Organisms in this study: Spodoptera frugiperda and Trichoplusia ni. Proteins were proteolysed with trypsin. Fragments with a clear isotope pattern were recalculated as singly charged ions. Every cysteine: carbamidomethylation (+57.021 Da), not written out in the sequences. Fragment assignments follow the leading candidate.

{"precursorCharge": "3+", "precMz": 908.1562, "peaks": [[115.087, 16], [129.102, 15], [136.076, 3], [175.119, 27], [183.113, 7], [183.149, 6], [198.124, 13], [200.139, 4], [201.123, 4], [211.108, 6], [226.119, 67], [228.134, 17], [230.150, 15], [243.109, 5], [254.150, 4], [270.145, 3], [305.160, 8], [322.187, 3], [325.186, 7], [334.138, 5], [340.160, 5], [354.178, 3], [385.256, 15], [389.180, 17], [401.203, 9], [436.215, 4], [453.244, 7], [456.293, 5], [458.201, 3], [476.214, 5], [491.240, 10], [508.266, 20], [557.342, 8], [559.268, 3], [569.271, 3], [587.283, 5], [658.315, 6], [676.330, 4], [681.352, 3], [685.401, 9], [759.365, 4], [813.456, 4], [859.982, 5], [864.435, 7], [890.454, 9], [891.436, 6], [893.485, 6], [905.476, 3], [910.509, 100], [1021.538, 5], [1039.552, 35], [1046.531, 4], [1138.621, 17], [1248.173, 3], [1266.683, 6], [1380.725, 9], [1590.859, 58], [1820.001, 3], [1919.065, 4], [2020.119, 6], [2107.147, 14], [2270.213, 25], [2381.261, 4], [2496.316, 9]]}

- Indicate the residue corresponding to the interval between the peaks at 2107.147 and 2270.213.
  The gap is 163.066, which matches tyrosine (Y), residue mass 163.063.

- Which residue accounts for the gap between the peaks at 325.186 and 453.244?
  Subtraction gives 128.058, which matches the residue mass of glutamine (Q) (128.059).

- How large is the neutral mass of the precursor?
  Take the m/z, subtract 1.00728, multiply what remains by 3, and you get 2721.447 Da.

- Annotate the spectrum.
  * 175.119 = y1 +R
* 385.256 = y3 +PL
* 456.293 = y4 +A
* 557.342 = y5 +T
* 685.401 = y6 +Q
* 813.456 = y7 +Q
* 910.509 = y8 +P
* 1039.552 = y9 +E
* 1138.621 = y10 +V
* 1266.683 = y11 +Q
* 1380.725 = y12 +N
* 1590.859 = y14 +PI
* 859.982 = y15++ +K
* 1820.001 = y16 +T
* 1919.065 = y17 +V
* 2020.119 = y18 +T
* 2107.147 = y19 +S
* 2270.213 = y20 +Y
* 1248.173 = y22++ +PQ
* 228.134 = b2 +IN
* 325.186 = b3 +P
* 453.244 = b4 +Q
* 893.485 = y8-NH3
* 1021.538 = y9-H2O
* 2381.261 = y21-NH3
* 211.108 = b2-NH3
* 436.215 = b4-NH3
* 200.139 = a2
* 183.113 = int(TV-H2O)
* 198.124 = int(PQ-CO)
* 201.123 = int(TV)
* 226.119 = int(PQ)
* 230.150 = int(TK)
* 243.109 = int(NQ)
* 270.145 = int(TAP)
* 340.160 = int(NPQ)
* 354.178 = int(PQQ)
* 389.180 = int(PQY)
* 476.214 = int(PQYS)
* 676.330 = int(PQYSTV)
* 681.352 = int(PINQVE)
* 136.076 = immonium Y

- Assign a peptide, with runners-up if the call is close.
  INPQYSTVTKPINQVEPQQTAPLR, confident

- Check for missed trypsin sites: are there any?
  No missed sites.

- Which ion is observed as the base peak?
  Identity of m/z 910.509: y8 - the last 8 residues (PQQTAPLR), charge 1+.